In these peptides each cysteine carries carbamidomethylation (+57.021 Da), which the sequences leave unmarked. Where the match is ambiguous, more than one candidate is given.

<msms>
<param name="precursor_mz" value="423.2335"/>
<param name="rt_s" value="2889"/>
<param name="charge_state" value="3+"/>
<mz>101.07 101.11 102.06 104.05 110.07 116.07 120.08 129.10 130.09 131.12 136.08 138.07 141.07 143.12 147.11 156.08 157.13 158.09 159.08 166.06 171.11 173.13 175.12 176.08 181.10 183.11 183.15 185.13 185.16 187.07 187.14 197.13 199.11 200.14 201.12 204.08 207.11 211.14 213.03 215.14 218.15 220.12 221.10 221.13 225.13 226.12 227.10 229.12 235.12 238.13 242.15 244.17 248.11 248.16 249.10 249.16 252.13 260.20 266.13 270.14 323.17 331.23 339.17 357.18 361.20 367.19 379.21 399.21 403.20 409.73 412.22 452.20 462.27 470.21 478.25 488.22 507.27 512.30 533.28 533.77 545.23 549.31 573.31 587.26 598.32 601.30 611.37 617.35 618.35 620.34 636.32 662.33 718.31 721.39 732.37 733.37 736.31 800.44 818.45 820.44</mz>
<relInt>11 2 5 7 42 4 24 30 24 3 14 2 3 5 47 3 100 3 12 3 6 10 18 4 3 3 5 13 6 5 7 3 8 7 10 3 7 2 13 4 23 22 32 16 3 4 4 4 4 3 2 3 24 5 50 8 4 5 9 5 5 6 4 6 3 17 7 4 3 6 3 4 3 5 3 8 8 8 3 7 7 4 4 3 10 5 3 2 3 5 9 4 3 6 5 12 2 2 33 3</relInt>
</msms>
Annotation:
m/z 101.07: imm. Q
m/z 101.11: imm. K
m/z 104.05: imm. M
m/z 110.07: imm. H
m/z 129.10: y1-H2O
m/z 130.09: y1-NH3
m/z 147.11: y1
m/z 157.13: a2
m/z 185.13: b2
m/z 200.14: y2-H2O
m/z 201.12: y2-NH3
m/z 218.15: y2
m/z 252.13: internal-PTA-H2O
m/z 270.14: internal-PTA
m/z 331.23: y3
m/z 357.18: internal-PTAS
m/z 361.20: y7++
m/z 379.21: internal-IQH
m/z 403.20: internal-ASMI
m/z 409.73: y8++
m/z 462.27: y4
m/z 478.25: y9++
m/z 488.22: internal-PTASM
m/z 533.28: y10-H2O++
m/z 533.77: y10-NH3++
m/z 549.31: y5
m/z 601.30: internal-PTASMI
m/z 620.34: y6
m/z 721.39: y7
m/z 800.44: y8-H2O
m/z 818.45: y8
Proposed peptides:
* AIQHPTASMIAK [0.99]
Precursor error: +2.5 ppm
Intensity explained: 46%
Bonds covered: 10 of 11
Precursor neutral mass: 1266.679 Da
Termini: one end was not made by the enzyme

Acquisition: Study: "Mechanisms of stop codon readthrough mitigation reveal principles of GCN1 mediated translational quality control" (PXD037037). Organisms in this study: Caenorhabditis elegans and Homo sapiens. The digestion used trypsin. Spectra were acquired by HCD fragmentation; the instrument was Q Exactive HF.